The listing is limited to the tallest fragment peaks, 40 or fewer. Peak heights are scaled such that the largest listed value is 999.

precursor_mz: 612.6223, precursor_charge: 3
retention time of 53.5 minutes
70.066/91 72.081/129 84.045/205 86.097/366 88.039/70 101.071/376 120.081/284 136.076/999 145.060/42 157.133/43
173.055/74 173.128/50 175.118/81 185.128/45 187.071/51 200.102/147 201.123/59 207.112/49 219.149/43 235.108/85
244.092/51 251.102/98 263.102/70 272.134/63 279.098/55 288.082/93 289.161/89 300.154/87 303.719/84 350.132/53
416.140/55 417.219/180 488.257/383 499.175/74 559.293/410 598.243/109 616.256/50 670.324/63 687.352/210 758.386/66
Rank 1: DGDQTVLADYAQAAQNR
Confidence: confident
Formula: C75H118N24O30 | Calculated mass: 1834.8446 Da | Cleavages seen: 11 of 16 | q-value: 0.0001 | Protein: Exopolysaccharide export protein/domain GumC/Wzc1 (GumC) (R53137_KAKDMLNK_00104, A0ABN9YNG7) | Position in protein: 1033-1049 | Measured neutral mass: 1834.845 Da | Order taken from the database: D1-G2, T5-V6, L7-Y10
Marked peaks: y1 at 175.118, y2 at 289.161, y3 at 417.219, y4 at 488.257, y5 at 559.293, y6 at 687.352, y7 at 758.386, b2 at 173.055, b3 at 288.082, b4 at 416.140, b6 at 616.256, y2-NH3 at 272.134, y6-NH3 at 670.324, b5-H2O at 499.175, b6-H2O at 598.243, a1 at 88.039, a2 at 145.060, LA-CO internal at 157.133, TV-CO internal at 173.128, LA internal at 185.128, AD internal at 187.071, AQ internal at 200.102, TV internal at 201.123, YA-CO internal at 207.112, YA internal at 235.108, DQ internal at 244.092, DY-CO internal at 251.102, DY internal at 279.098, LAD internal at 300.154, ADY internal at 350.132, V immonium at 72.081, Q-NH3 immonium at 84.045, L/I immonium at 86.097, Q immonium at 101.071, Y immonium at 136.076

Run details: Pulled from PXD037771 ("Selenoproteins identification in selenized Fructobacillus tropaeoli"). The analysed material came from Fructobacillus tropaeoli. Sample details: strain: CRL 2034; material: cell-free extract; medium: MRSf; time: 24 h growth; extract: size-exclusion chromatography selenium peak fraction, trypsin digest. Protein digestion was performed with trypsin. Instrument: Q Exactive HF; fragmentation: HCD.